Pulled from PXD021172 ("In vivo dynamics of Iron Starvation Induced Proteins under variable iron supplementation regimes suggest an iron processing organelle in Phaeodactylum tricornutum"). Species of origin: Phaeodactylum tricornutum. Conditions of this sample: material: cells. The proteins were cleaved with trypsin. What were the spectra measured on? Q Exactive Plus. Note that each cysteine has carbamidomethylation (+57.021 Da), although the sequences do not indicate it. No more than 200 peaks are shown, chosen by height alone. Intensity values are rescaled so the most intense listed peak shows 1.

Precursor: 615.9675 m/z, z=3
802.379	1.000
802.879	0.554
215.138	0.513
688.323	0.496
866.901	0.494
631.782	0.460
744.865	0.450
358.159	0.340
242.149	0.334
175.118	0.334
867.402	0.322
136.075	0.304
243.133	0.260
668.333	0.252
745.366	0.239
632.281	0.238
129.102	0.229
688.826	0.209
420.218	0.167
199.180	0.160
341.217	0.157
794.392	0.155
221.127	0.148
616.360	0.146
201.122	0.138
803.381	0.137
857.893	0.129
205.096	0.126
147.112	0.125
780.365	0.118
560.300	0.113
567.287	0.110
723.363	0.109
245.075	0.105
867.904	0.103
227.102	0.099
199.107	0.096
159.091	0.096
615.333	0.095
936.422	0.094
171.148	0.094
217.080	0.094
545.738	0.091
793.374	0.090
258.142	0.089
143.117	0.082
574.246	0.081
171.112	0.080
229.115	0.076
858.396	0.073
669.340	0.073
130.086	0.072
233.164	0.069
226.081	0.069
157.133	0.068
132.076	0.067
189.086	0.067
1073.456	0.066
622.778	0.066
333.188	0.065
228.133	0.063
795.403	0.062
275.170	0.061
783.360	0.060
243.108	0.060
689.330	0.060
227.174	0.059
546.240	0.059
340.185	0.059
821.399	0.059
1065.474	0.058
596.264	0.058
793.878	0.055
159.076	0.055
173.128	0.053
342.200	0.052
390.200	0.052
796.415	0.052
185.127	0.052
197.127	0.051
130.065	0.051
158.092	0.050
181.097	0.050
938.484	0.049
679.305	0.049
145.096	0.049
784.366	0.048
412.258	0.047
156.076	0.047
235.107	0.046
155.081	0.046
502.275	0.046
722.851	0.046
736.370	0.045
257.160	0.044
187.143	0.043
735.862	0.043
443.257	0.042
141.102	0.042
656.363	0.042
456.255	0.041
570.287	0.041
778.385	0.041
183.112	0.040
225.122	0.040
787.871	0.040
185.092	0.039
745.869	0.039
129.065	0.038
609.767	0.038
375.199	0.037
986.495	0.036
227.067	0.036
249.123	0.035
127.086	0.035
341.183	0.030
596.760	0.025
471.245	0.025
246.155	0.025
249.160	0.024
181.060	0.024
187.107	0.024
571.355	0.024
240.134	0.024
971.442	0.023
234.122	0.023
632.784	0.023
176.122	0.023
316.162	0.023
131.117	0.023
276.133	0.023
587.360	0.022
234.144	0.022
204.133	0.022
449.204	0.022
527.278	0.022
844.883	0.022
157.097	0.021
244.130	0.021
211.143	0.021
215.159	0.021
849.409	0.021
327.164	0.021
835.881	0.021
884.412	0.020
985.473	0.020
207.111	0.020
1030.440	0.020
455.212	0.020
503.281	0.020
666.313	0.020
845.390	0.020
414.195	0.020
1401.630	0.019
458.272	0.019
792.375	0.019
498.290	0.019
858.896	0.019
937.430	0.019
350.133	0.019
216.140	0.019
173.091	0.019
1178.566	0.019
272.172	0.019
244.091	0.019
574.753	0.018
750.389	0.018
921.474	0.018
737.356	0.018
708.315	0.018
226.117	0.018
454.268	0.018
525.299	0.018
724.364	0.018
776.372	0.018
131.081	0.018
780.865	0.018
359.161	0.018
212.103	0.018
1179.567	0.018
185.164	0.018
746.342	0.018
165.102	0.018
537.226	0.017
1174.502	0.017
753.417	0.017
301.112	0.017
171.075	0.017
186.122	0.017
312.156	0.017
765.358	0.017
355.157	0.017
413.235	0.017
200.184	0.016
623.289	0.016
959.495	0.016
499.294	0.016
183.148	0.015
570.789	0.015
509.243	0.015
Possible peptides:
* IEDLLATPSTDTFSSAR with a sodium ion in place of a proton (+21.982 Da) (unlocalised) (strong, 90%)
Taxon: Phaeodactylum tricornutum
Annotated peaks: 131.081 internal SA-CO, 145.096 internal AT-CO, 155.081 internal AT-H2O, 157.097 internal PS-CO, 157.133 internal LA-CO, 158.092 y1-NH3, 159.076 internal SA, 171.075 internal ST-H2O, 171.112 internal TP-CO, 173.091 internal AT, 175.118 y1, 176.122 y1 iso1, 181.097 internal TP-H2O, 185.092 internal PS, 185.127 internal LA, 189.086 internal ST, 199.107 internal TP, 199.180 internal LL-CO, 200.184 internal LL-CO iso1, 207.111 internal FS-CO, 215.138 a2, 216.140 a2 iso1, 217.080 internal ED-CO, 221.127 internal TF-CO, 225.122 b2-H2O, 227.067 internal ED-H2O, 227.174 internal LL, 235.107 internal FS, 243.133 b2, 245.075 internal ED, 246.155 y2, 249.123 internal TF, 316.162 y3-NH3, 333.188 y3, 342.200 internal DLL, 358.159 b3, 359.161 b3 iso1, 413.235 internal DLLA, 420.218 y4, 471.245 b4, 537.226 y10-NH3++, 545.738 y10++, 546.240 y10++ iso1, 567.287 y5, 596.264 y11++, 596.760 y11++ iso1, 622.778 y12-H2O++, 631.782 y12++, 632.281 y12++ iso1, 632.784 y12++ iso2, 668.333 y6, 669.340 y6 iso1, 688.323 y13++, 688.826 y13++ iso1, 689.330 y13++ iso2, 735.862 y14-H2O++, 736.370 y14-H2O++ iso1, 744.865 y14++, 745.366 y14++ iso1, 745.869 y14++ iso2, 793.374 y15-H2O++, 793.878 y15-H2O++ iso1, 802.379 y15++, 802.879 y15++ iso1, 803.381 y15++ iso2, 857.893 y16-H2O++, 858.396 y16-H2O++ iso1, 858.896 y16-H2O++ iso2, 866.901 y16++, 867.402 y16++ iso1, 867.904 y16++ iso2, 1073.456 y10-NH3, 1174.502 y11-NH3